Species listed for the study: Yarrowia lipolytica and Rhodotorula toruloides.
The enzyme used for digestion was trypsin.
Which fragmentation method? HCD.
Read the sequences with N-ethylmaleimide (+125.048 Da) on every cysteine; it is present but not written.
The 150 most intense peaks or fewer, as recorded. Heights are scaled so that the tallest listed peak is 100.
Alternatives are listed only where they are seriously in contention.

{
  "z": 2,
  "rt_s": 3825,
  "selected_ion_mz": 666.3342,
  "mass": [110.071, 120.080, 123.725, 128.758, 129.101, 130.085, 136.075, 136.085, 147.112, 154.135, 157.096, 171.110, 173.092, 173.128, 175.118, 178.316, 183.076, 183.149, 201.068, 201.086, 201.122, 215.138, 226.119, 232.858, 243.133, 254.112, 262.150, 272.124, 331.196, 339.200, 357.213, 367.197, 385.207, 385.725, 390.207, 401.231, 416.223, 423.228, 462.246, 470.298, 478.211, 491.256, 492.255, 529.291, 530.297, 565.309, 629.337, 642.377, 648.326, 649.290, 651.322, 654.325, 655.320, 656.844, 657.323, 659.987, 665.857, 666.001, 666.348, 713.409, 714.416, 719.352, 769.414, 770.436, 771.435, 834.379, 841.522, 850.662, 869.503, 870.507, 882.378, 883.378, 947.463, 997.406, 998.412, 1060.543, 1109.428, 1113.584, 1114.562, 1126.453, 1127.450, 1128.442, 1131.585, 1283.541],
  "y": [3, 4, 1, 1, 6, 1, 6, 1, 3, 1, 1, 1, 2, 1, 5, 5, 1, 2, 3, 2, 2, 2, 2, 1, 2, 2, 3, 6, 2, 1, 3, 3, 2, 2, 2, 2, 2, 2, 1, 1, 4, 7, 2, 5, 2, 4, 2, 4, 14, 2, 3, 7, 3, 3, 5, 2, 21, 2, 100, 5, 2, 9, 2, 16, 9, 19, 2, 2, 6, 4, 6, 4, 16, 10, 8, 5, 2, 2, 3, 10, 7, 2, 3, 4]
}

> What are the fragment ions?
175.118 is y1 +R, 478.211 is y4 +GMD, 648.326 is y6 +GI, 719.352 is y7 +A, 834.379 is y8 +D, 947.463 is y9 +L, 1060.543 is y10 +L, 1131.585 is y11 +A, 201.086 is b2 +EA, 272.124 is b3 +A, 385.207 is b4 +L, 1113.584 is y11-H2O, 1114.562 is y11-NH3, 183.076 is b2-H2O, 254.112 is b3-H2O, 367.197 is b4-H2O, 173.092 is a2, 357.213 is a4, 657.323 is p-H2O^2+

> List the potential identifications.
EAALLDAGIGMDR (99%)
Probably mixed in: RMLQLAGVEDCYTQSR [z=3] - 262.150 is y2, 390.207 is y3, 401.231 is b3, 491.256 is y4, 529.291 is b4, 642.377 is b5, 654.325 is y5, 770.436 is b7, 869.503 is b8, 882.378 is y6, 997.406 is y7, 1126.453 is y8